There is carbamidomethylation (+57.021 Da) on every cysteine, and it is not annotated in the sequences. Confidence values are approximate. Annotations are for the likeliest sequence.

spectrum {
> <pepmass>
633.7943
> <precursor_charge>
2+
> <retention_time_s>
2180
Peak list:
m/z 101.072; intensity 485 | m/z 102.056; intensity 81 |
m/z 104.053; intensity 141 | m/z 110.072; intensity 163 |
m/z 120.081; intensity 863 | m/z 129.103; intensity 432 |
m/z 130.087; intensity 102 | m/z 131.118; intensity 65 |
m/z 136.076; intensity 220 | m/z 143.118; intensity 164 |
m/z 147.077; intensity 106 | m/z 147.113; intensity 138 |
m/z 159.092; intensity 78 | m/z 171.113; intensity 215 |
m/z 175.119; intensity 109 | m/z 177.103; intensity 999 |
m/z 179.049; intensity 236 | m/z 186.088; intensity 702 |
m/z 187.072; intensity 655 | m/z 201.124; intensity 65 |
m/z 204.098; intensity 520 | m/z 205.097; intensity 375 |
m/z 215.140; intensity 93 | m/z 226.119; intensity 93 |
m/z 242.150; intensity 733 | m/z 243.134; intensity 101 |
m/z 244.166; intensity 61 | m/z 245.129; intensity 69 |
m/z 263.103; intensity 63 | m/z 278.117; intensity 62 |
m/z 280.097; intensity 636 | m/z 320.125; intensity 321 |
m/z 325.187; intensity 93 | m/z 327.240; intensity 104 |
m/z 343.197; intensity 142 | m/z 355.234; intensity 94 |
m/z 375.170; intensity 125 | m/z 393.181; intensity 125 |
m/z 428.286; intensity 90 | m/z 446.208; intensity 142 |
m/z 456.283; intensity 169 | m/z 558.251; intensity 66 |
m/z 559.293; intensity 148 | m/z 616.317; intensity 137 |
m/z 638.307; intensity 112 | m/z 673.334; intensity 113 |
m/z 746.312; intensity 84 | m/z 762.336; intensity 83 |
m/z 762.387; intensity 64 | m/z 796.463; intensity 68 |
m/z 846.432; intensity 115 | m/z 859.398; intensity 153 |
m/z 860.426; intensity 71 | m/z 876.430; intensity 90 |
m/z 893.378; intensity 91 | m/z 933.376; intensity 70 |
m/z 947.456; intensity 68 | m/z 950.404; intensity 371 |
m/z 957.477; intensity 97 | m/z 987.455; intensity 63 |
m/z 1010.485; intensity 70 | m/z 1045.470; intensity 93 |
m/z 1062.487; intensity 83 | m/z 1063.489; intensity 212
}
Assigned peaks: {"204.098": "y2+", "762.387": "y7+", "876.430": "y8+", "947.456": "y9+", "1062.487": "y10+", "205.097": "b2+", "320.125": "b3+", "762.336": "b7+", "893.378": "b8+", "950.404": "b9+", "1063.489": "b10+", "186.088": "y2-H2O+", "187.072": "y2-NH3+", "859.398": "y8-NH3+", "933.376": "b9-NH3+", "1045.470": "b10-H2O+", "177.103": "a2+", "143.118": "int(GL-CO)", "171.113": "int(GL)", "242.150": "int(LQ)", "263.103": "int(FD)", "446.208": "int(KEMG)", "101.072": "imm(Q)", "102.056": "imm(E)", "104.053": "imm(M)", "120.081": "imm(F)"}
Proposed sequence: GFDANKEMGLQG (prob. 99%)
Modified residues: none
Calculated monoisotopic mass: 1265.5710 Da
Precursor error: +2.4 ppm
Protein match: Myotrophin-like (LOC116286781, A0A6P8GY91)
Position in protein: 24-35
Measured neutral mass: 1265.574 Da
Cleavage: one end was not made by the enzyme
Residues whose order the peaks leave open: G1-F2, K6-E7, Q11-G12

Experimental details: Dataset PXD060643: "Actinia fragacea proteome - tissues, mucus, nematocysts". The sample originates from Actinia fragacea. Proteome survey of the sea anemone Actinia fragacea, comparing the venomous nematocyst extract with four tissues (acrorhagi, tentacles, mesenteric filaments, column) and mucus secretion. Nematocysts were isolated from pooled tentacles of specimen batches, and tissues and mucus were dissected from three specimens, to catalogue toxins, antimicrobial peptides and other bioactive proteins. Protease for the digest: trypsin. Run on Q Exactive HF, fragmented with HCD.